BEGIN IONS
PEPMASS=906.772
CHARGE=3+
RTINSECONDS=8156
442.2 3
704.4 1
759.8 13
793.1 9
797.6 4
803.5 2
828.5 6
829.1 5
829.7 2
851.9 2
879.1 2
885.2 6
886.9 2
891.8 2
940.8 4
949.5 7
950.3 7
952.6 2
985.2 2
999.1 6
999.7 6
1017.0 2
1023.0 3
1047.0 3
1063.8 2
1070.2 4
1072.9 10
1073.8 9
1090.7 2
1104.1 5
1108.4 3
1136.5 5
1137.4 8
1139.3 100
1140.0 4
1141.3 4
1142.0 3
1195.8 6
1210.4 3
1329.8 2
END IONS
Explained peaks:
ion	m/z
y21++	1139.3
y21+++	759.8
y22++	1195.8
b5+	442.2
Suggested sequence: EAGAIPFEFNTIGVDDGIAMGHIGMR - highly likely, 90%
Formula: C119H184N32O37S2 | Monoisotopic mass: 2717.2942 Da | Share of listed intensity explained: 45% | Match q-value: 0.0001 | Protein match: Dihydroxy-acid dehydratase (ilvD, A6QIQ0) | Residues: 65-90 | Precursor neutral mass: 2717.294 Da | Order not shown by the fragments: E1-A4, P6-R26

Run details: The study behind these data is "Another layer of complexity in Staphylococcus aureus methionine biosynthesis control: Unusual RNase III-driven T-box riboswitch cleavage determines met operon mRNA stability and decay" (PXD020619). The biological source of the sample is Staphylococcus aureus subsp. aureus str. Newman. Cleavage enzyme: trypsin. Ion dissociation was performed by CID. Fragments were measured at unit resolution, so match them within 0.5 m/z.